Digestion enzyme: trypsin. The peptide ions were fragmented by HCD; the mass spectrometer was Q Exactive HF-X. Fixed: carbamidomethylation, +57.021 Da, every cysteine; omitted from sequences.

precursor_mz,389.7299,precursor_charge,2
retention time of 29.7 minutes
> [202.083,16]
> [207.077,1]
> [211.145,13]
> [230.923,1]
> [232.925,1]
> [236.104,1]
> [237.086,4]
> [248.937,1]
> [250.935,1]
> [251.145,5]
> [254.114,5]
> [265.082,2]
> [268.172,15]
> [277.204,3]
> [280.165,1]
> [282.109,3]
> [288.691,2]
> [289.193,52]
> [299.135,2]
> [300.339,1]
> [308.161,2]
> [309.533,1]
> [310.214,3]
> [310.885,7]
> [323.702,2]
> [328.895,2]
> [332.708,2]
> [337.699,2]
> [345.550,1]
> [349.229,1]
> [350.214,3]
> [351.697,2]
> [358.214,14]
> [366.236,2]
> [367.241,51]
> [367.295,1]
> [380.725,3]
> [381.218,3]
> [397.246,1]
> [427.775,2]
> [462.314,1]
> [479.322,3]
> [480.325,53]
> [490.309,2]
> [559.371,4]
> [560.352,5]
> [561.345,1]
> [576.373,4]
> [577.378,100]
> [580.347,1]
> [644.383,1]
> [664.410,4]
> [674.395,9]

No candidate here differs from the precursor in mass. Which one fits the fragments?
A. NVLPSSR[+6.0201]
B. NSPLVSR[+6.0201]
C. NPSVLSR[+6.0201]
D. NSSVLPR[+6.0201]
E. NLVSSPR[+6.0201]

It's B: NSPLVSR[+6.0201]. b and y ions matched in the spectrum: 3 for A, 9 for B, 5 for C, 5 for D and 2 for E.

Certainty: firm, 99%
Annotated peaks: 202.083: b2, 211.145: int PL, 251.145: y2-17, 268.172: y2, 282.109: b3-17, 289.193: y5^2, 299.135: b3, 310.214: int PLV, 323.702: y6-18^2, 332.708: y6^2, 349.229: y3-18, 350.214: y3-17, 367.241: y3, 380.725: precursor-18^2, 381.218: precursor-17^2, 397.246: int SPLV, 462.314: y4-18, 480.325: y4, 559.371: y5-18, 560.352: y5-17, 577.378: y5, 664.410: y6